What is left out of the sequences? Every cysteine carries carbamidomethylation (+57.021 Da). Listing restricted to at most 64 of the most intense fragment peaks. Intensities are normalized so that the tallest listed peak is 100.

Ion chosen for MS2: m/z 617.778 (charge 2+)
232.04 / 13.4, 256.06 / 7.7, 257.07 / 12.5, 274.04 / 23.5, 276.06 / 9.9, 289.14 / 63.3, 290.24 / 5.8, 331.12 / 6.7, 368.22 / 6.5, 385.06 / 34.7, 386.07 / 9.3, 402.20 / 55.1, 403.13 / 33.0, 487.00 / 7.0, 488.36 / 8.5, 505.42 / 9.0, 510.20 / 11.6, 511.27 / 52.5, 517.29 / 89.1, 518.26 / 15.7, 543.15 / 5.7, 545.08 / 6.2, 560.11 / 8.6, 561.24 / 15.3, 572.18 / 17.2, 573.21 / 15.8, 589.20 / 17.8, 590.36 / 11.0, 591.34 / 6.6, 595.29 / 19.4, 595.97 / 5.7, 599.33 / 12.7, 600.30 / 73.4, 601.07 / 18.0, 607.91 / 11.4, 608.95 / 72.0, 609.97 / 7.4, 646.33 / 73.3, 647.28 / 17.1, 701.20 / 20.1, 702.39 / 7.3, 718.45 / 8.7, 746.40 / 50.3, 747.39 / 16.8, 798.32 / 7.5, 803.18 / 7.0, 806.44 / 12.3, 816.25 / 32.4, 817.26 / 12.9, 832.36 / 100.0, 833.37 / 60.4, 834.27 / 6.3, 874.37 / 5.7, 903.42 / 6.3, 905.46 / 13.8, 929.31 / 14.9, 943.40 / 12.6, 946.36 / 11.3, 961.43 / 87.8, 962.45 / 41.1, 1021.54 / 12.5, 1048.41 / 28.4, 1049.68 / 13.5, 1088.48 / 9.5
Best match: WSEWEDLGGR (0.99)
Modified residues: none | Calculated monoisotopic mass: 1233.5415 Da | Matched intensity: 54% | Cleavages seen: 8 of 9 | Protein: PLL-like beta propeller domain-containing protein (HNR31_000957, A0A7V9Z505) | Protein positions: 321-330 | Species: Thermaerobacillus caldiproteolyticus | Measured neutral mass: 1233.541 Da | Residues the ladder does not order: G9-R10
Peaks accounted for: 832.36 = y7, 517.29 = y5, 961.43 = y8, 646.33 = y6, 608.95 = p-H2O(2+), 289.14 = y3, 402.20 = y4, 962.45 = y8 13C, 385.06 = b3-H2O, 1048.41 = y9, 274.04 = b2, 589.20 = b4, 647.28 = y6 13C, 518.26 = y5 13C, 561.24 = a4, 232.04 = y2, 943.40 = y8-H2O, 257.07 = b2-NH3, 946.36 = b7, 386.07 = b3-H2O 13C, 256.06 = b2-H2O

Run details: Sample organism: Thermaerobacillus caldiproteolyticus. Experimental condition: strain: 1A02591; material: culture supernatant (secretome); medium: casein medium (0.3% casein, 0.2% yeast extract, artificial seawater, pH 7.5); time: 12 h growth at 55°C; extract: TCA/acetone precipitated proteins, trypsin digest; genome: JAEILW000000000. The protease here was trypsin. MS/MS on LTQ Orbitrap Elite, fragmentation by CID. Fragments were measured at unit resolution, so match them within 0.5 m/z.